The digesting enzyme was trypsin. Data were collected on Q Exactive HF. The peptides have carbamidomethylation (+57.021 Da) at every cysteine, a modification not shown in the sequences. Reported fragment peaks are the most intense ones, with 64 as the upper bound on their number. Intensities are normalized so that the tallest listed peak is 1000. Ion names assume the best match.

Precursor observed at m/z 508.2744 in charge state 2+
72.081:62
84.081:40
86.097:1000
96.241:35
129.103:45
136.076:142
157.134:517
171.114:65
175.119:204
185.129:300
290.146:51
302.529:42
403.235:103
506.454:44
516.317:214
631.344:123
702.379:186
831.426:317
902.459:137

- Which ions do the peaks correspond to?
  175.119: y1, 290.146: y2, 403.235: y3, 516.317: y4, 631.344: y5, 702.379: y6, 831.426: y7, 902.459: y8, 185.129: b2, 157.134: a2, 86.097: imm L/I

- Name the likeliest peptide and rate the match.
  LAEADLIDR - very strong